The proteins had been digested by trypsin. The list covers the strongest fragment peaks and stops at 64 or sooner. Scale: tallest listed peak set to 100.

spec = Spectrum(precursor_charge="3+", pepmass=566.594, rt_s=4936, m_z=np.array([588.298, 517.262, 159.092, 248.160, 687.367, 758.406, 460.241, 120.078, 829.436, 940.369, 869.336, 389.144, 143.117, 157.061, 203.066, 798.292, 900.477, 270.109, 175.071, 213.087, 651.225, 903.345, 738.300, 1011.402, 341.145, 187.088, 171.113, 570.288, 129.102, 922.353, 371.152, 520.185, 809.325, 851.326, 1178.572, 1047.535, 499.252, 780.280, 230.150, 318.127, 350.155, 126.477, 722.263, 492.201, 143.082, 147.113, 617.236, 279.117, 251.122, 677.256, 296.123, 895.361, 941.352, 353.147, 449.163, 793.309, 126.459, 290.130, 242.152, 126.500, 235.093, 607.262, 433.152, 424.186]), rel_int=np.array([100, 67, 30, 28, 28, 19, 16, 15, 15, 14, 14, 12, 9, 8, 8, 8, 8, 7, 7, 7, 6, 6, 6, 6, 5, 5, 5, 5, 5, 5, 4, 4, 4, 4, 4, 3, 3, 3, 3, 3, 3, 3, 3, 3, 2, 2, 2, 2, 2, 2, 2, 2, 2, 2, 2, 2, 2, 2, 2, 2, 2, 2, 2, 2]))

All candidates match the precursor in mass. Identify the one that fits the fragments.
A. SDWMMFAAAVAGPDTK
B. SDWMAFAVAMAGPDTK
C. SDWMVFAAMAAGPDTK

A fits best.

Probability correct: 99%
Fragment ions:
120.08 imm(F)
129.10 y(1)-H2O
143.08 internal-AA
143.12 internal-AV-CO
147.11 y(1)
159.09 imm(W)
171.11 internal-AV
175.07 a(2)
203.07 b(2)
213.09 internal-PD
230.15 y(2)-H2O
242.15 internal-AAV
248.16 y(2)
251.12 internal-MF-CO
270.11 internal-GPD
279.12 internal-MF
290.13 internal-WM-CO
318.13 internal-WM
341.15 internal-AGPD
350.16 internal-MFA
389.14 b(3)
433.15 internal-DWM
460.24 y(4)
499.25 y(5)-H2O
517.26 y(5)
520.19 b(4)
570.29 y(6)-H2O
588.30 y(6)
651.23 b(5)
687.37 y(7)
758.41 y(8)
780.28 b(6)-H2O
798.29 b(6)
829.44 y(9)
851.33 b(7)-H2O
869.34 b(7)
900.48 y(10)
922.35 b(8)-H2O
940.37 b(8)
1011.40 b(9)
1047.54 y(11)